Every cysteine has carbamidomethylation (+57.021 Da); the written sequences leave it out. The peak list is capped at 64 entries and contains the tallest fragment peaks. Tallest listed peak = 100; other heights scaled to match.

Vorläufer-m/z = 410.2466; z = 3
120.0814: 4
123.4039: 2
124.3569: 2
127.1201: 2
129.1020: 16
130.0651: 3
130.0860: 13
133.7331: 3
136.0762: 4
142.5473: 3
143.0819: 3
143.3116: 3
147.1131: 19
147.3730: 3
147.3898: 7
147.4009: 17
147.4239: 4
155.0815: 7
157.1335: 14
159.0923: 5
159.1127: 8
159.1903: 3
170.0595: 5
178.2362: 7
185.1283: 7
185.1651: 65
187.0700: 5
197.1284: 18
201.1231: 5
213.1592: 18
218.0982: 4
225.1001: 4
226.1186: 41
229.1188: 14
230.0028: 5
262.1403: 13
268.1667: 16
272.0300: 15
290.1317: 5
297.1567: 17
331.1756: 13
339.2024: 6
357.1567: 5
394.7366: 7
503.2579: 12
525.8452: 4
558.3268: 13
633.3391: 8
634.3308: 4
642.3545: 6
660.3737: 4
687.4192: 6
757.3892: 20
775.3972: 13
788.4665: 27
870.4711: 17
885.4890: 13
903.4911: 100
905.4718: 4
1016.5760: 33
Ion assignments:
m/z 147.11: y1+ +K
m/z 262.14: y2+ +D
m/z 687.42: y6+
m/z 788.47: y7+ +T
m/z 394.74: y7++
m/z 903.49: y8+ +D
m/z 1016.58: y9+ +I
m/z 558.33: y10++ +V
m/z 213.16: b2+ +IV
m/z 129.10: y1-H2O+
m/z 130.09: y1-NH3+
m/z 885.49: y8-H2O+
m/z 185.17: a2+
m/z 201.12: internal ID-CO
m/z 229.12: internal ID
Suggested sequence: IVIDTLRGVDK
Assignment confidence: 0.99
Mods: none | Precursor error: -0.6 ppm | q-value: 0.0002 | From protein: Prefoldin subunit 2 (LOC113505915, A0A7E5WVM7) | Taxon: Trichoplusia ni | Residues the ladder does not order: L6-V9

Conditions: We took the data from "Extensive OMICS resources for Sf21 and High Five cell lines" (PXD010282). Species listed for the study: Spodoptera frugiperda and Trichoplusia ni. The sample: strain: High Five; material: cells; extract: tryptic peptides, high pH reversed-phase prefractionated; method: MaxQuant Andromeda peak list, HCD FTMS. Proteins were proteolysed with trypsin. Fragment m/z values are singly charged equivalents where a charge could be assigned, and as recorded otherwise.